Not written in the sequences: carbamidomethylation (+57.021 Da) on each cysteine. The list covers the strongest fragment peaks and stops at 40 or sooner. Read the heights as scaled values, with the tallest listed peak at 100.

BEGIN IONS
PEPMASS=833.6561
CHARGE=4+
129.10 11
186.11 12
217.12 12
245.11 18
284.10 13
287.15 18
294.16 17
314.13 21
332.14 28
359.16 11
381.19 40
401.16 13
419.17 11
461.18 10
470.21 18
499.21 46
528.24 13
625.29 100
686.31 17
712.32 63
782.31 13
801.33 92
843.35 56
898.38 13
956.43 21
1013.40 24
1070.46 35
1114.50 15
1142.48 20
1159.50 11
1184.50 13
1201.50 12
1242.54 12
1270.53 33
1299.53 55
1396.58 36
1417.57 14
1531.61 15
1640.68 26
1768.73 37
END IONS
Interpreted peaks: 294.16 [y2 +FK] | 381.19 [y3 +S] | 528.24 [y4 +F] | 625.29 [y5 +P] | 712.32 [y6 +S] | 843.35 [y7 +M] | 956.43 [y8 +L] | 1070.46 [y9 +N] | 1201.50 [y10 +M] | 1417.57 [y24(2+)] | 287.15 [b3 +TGK] | 499.21 [b5 +PD] | 782.31 [b8 +PGE] | 1299.53 [b12] | 1396.58 [b13 +P] | 1640.68 [b15 +PF] | 1768.73 [b16 +Q] | 1013.40 [b27(3+)] | 129.10 [y1-18] | 1184.50 [b11 or y10-17]
Call: TGKPDPGEVFRDPPFQFNTMNLMSPFSFK (prob. 99%)
Mods: none
Formula: C153H223N37O43S2
Monoisotopic mass: 3330.5842 Da
Bonds covered: 16 of 28
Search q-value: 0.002
Protein's organism: Sparus aurata
Measured neutral mass: 3330.595 Da
Residues the ladder does not order: T1-K3, P4-D5, P6-E8, V9-D12, P14-F15, F17-T19, F28-K29

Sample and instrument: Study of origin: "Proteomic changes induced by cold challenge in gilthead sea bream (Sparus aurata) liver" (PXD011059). Sampled organism(s): Sparus aurata. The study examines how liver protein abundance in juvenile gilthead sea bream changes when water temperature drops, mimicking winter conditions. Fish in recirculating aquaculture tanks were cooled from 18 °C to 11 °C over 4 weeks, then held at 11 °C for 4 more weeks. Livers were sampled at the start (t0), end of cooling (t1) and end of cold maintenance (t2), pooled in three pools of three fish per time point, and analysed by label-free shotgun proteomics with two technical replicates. Proteolysis: trypsin. Instrument = Q-Tof Ultima. The fragment scans are low resolution (about ±0.5 m/z).